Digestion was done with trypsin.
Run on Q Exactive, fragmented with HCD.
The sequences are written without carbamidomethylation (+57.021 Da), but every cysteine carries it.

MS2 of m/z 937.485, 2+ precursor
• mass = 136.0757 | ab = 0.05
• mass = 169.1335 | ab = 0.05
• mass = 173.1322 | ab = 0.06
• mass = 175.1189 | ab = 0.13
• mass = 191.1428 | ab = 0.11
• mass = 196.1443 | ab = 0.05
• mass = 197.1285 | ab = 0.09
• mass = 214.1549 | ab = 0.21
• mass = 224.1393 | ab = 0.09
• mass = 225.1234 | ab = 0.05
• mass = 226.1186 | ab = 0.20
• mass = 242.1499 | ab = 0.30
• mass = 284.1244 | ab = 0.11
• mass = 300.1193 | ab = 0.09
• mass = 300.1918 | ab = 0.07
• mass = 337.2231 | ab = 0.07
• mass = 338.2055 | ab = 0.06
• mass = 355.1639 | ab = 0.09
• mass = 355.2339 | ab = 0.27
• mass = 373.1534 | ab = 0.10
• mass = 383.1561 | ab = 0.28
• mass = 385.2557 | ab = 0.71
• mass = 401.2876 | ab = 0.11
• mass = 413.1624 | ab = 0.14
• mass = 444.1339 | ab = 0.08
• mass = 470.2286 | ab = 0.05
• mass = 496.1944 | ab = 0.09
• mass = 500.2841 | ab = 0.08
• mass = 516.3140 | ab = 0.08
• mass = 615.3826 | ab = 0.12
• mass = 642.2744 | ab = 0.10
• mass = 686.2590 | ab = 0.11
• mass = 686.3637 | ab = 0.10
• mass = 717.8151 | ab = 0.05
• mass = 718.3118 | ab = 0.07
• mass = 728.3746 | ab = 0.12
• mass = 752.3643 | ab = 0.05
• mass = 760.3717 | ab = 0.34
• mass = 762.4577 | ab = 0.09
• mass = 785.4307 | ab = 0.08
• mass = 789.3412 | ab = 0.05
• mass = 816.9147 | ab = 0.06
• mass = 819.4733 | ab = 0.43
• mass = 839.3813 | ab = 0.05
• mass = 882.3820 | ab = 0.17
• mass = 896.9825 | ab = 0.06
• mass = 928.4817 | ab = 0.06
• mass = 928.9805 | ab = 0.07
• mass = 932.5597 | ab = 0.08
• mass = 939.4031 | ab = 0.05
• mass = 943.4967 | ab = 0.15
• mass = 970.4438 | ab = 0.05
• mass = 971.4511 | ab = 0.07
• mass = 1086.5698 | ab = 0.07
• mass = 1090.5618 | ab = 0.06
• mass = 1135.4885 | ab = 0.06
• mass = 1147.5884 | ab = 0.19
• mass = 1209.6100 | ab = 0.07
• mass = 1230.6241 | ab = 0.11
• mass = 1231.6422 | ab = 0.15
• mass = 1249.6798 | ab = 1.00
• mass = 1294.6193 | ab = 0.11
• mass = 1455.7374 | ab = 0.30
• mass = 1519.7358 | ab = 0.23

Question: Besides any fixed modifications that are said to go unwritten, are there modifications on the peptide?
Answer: Yes - oxidation on M6.

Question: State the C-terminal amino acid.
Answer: It is arginine (R).

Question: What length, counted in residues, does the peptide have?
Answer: 16 residues long.

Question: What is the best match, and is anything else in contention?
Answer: {"QLLPQM[Oxidation]GFGTVWDPIR": "99%"}

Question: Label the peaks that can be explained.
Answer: 175.1189 is y1+; 214.1549 is a2+; 224.1393 is b2-H2O+; 225.1234 is b2-NH3+; 242.1499 is b2+; 337.2231 is b3-H2O+; 338.2055 is b3-NH3+; 355.2339 is b3+; 373.1534 is internal PQM[Oxidation]; 385.2557 is y3+; 500.2841 is y4+; 686.3637 is y5+; 728.3746 is y13-CH4SO++; 760.3717 is y13++; 785.4307 is y6+; 816.9147 is y14++; 928.4817 is precursor-H2O++; 928.9805 is precursor-NH3++; 943.4967 is y8+; 1090.5618 is y9+; 1147.5884 is y10+; 1230.6241 is y11-CH4SO+; 1294.6193 is y11+; 1455.7374 is y13-CH4SO+; 1519.7358 is y13+

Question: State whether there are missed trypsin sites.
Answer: There are none.

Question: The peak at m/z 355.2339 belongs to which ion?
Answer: The ion b3+ accounts for m/z 355.2339: the first 3 residues (QLL), charge 1+.

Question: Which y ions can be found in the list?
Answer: y1, y3, y4, y5, y6, y8, y9, y10, y11, y13 and y14.

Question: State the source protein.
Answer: (thale cress) hypothetical protein (At1g21670, A0A178WNC1, Arabidopsis thaliana), residues 432 to 447.